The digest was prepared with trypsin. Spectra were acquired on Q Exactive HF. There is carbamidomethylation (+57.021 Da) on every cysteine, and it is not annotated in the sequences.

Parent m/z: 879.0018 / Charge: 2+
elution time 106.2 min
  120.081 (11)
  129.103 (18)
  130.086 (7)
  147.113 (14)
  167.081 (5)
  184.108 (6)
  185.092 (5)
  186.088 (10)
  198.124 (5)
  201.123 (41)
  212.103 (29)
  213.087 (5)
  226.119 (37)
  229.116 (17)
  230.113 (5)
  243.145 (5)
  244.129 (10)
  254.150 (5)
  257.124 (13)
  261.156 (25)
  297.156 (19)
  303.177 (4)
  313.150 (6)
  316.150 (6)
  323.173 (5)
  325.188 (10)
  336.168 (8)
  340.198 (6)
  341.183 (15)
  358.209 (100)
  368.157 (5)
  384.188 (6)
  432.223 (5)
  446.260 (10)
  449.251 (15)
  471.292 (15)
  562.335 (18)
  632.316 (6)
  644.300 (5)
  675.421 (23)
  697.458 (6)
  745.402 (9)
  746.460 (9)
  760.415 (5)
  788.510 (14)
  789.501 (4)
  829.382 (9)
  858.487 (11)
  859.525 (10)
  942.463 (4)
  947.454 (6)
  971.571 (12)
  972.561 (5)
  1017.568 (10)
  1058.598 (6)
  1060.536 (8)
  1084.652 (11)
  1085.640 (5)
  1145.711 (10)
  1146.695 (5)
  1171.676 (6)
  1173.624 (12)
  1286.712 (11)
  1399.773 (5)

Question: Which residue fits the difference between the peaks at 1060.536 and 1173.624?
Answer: The difference is 113.088, which corresponds to leucine or isoleucine (L/I), residue mass 113.084.

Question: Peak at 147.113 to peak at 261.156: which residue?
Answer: Observed difference: 114.043. Matching residue: asparagine (N). Residue mass: 114.043.

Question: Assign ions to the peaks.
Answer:
- y1+, 147.113
- y2+, 261.156
- y3+, 358.209
- y4+, 471.292
- y6+, 697.458
- y10+, 1145.711
- b2+, 229.116
- b3+, 316.150
- b9+, 947.454
- b10+, 1060.536
- b11+, 1173.624
- b12+, 1286.712
- y1-H2O+, 129.103
- y1-NH3+, 130.086
- y2-H2O+, 243.145
- y2-NH3+, 244.129
- y3-H2O+, 340.198
- y3-NH3+, 341.183
- a2+, 201.123
- int(SP-H2O), 167.081
- int(PN-CO), 184.108
- int(SP), 185.092
- int(PQ-CO), 198.124
- int(PN), 212.103
- int(PQ), 226.119
- int(PQA), 297.156
- int(SPQ), 313.150
- int(IPN), 325.188
- int(PTH), 336.168
- int(SPQA), 384.188
- int(PTHI), 449.251
- int(PTHIL), 562.335
- int(PQAPTH), 632.316
- int(PTHILI), 675.421

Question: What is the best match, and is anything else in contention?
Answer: DISPQAPTHILIIPNK (confident, 99%)
Likely also present: TGFYM(ox)SLIGQPDEQR, charge 2, m/z 879.41; its peaks: y2+ 303.177, y3+ 432.223, y5+ 644.300, y7+ 829.382, y8+ 942.463